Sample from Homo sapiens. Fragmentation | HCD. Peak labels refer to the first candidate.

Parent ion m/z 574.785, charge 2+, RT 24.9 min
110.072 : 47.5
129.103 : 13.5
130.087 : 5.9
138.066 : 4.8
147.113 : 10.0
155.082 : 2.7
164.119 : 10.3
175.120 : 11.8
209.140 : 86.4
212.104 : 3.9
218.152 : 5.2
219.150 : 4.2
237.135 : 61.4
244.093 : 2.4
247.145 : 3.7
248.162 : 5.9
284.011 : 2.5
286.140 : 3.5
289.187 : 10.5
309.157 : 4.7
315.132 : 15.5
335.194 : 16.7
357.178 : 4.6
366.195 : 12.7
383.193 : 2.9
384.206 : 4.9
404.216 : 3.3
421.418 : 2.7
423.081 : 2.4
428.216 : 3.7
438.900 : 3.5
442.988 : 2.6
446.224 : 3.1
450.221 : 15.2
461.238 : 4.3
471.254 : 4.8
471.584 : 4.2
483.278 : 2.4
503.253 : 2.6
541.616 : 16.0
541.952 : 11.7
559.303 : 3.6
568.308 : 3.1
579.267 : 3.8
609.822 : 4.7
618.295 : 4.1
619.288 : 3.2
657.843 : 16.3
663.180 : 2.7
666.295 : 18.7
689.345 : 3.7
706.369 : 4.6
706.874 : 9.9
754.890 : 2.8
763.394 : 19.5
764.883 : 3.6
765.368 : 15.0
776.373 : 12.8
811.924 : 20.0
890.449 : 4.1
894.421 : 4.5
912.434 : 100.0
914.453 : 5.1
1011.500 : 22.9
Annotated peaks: 147.113 = y1 +K, 248.162 = y2 +T, 335.194 = y3 +S, 450.221 = y4 +D, 579.267 = y5 +E, 666.295 = y6 +S, 765.368 = y7 +V, 912.434 = y8 +F, 1011.500 = y9 +V, 237.135 = b2 +HV, 384.206 = b3 +F, 483.278 = b4 +V, 129.103 = y1-H2O, 130.087 = y1-NH3, 894.421 = y8-H2O, 366.195 = b3-H2O, 209.140 = a2, 219.150 = internal-VF-CO, 247.145 = internal-VF, 110.072 = imm. H
Candidate: HVFVSEDSTK
Confidence: confident
Also possible: none
Mods: none; Elemental formula: C50H77N13O18; Calculated mass: 1147.5510 Da; Stretches of unproven order: none